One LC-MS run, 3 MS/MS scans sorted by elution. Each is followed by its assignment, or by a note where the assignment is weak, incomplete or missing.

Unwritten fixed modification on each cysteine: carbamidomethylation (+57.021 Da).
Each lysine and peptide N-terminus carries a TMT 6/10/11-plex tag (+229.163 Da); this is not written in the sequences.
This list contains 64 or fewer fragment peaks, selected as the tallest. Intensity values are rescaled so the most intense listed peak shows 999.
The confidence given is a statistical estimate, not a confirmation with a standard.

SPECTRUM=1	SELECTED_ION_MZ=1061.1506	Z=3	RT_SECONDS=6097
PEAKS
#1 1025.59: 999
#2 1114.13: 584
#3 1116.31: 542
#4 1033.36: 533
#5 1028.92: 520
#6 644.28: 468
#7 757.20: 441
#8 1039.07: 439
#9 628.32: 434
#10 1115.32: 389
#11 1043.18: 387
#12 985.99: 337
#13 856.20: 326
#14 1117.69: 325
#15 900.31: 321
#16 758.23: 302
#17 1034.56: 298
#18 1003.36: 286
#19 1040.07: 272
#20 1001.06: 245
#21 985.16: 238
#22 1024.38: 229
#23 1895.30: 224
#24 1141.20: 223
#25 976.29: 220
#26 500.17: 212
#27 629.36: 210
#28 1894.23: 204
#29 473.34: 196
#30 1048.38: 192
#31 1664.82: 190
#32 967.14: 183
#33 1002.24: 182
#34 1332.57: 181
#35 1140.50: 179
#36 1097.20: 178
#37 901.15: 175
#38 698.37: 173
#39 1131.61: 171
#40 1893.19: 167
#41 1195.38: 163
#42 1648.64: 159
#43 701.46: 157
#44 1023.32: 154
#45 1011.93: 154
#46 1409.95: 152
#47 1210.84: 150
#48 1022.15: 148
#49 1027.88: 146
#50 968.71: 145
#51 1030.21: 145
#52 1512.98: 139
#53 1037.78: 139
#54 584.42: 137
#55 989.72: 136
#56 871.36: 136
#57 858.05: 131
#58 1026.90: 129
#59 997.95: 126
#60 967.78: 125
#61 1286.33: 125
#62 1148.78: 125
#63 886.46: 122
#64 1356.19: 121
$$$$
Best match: QILNSDTIGCCGDDN(+0.98)GLMEVEGAHTSR as its M+2 isotope (fairly confident, 85%)
Ion assignments: y4 at 500.17 | y6 at 628.32 | y6 isotope at 629.36 | b4 at 698.37 | y13^2+ at 701.46 | y7 at 757.20 | y8 at 856.20 | b6 at 900.31 | b6 isotope at 901.15 | b16^2+ at 976.29 | y9 at 985.16 | b17-18^2+ at 1023.32 | y19-18^2+ at 1024.38 | y19^2+ at 1033.36 | y10 at 1116.31 | y21^2+ at 1140.50 | y12 at 1286.33

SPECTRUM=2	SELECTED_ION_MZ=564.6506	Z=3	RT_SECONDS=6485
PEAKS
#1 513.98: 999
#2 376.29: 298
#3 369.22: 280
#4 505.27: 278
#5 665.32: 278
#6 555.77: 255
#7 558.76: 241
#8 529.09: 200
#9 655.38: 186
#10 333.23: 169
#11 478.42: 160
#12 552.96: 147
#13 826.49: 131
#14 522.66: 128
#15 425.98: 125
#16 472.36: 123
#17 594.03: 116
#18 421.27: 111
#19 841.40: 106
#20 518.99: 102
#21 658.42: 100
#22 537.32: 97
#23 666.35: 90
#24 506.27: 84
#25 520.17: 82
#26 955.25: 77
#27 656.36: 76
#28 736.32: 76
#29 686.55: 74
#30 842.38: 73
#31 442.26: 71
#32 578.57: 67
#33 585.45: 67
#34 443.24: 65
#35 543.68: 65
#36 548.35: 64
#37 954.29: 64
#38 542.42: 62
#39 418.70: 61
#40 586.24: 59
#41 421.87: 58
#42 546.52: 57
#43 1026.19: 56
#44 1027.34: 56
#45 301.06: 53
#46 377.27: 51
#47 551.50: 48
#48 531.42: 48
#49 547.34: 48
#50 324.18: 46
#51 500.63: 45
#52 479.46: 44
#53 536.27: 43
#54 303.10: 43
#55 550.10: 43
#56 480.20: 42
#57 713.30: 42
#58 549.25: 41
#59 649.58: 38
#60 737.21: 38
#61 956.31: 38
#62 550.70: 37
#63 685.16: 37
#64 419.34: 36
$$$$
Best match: LQALWNACEK as its M+1 isotope (confident, 99%)
Ion assignments: y3^2+ at 333.23 | y1 at 376.29 | y1 isotope at 377.27 | b5^2+ at 421.27 | y5^2+ at 425.98 | b6^2+ at 478.42 | y2 at 505.27 | y2 isotope at 506.27 | b7^2+ at 513.98 | y6^2+ at 518.99 | b3 at 542.42 | b8^2+ at 594.03 | b4 at 655.38 | b4 isotope at 656.36 | b9^2+ at 658.42 | y3 at 665.32 | y3 isotope at 666.35 | y4 at 736.32 | y4 isotope at 737.21 | b5 at 841.40 | b5 isotope at 842.38

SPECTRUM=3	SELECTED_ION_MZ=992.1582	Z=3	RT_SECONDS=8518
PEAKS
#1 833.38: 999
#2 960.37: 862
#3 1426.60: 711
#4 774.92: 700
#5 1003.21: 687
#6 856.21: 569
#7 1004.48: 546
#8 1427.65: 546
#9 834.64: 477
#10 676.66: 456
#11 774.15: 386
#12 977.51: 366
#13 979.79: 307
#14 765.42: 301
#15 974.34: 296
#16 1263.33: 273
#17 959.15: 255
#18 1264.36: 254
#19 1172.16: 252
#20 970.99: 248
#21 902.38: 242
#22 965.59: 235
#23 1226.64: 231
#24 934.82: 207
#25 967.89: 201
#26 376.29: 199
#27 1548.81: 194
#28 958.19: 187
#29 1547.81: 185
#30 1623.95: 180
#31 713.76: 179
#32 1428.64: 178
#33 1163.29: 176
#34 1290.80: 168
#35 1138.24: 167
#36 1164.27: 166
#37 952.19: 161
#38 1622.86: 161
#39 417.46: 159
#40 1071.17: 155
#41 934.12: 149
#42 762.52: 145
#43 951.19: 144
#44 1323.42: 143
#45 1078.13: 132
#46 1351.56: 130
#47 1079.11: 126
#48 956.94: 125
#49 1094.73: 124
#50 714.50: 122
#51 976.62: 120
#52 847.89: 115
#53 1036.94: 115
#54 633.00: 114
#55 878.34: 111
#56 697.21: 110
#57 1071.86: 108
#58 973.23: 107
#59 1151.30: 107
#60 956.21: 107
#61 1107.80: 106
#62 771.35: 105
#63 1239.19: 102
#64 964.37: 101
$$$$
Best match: NIEGQMTPYYPVGMGN(+0.98)GTPCSLK as its M+1 isotope (leaning, 75%)
Ion assignments: y1 at 376.29 | y11^2+ at 676.66 | b11^2+ at 762.52 | y13-18^2+ at 765.42 | b5 at 771.35 | y13^2+ at 774.15 | y5 at 833.38 | y14^2+ at 856.21 | b6 at 902.38 | y7-17 at 974.34 | b7 at 1003.21 | y17^2+ at 1036.94 | b18^2+ at 1071.17 | y9 at 1163.29 | b22-18^2+ at 1290.80 | y11 at 1351.56 | b10 at 1426.60 | b10 isotope at 1427.65 | y13 at 1547.81 | y13 isotope at 1548.81 | b12 at 1622.86 | b12 isotope at 1623.95

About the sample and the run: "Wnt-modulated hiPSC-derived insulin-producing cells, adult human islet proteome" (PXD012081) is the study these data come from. Sample: Homo sapiens. Cells and islets lysed, FASP digestion, TMT 11-plex labelling, offline basic pH reversed-phase fractionation into 12 fractions; nanoLC (Accucore C18, 2.5 h gradient) on Orbitrap Fusion with multi-notch SPS-MS3 quantification. Sample details: run type: fraction series; material: hiPSC-derived pancreatic endocrine cells and adult pancreatic islets (mixed in TMT pool); extract: basic pH reversed-phase peptide fraction. Peptides were produced with trypsin as the protease. Instrument used: Orbitrap Fusion. Fragmentation used: CID. The fragment scans are low resolution (about ±0.5 m/z).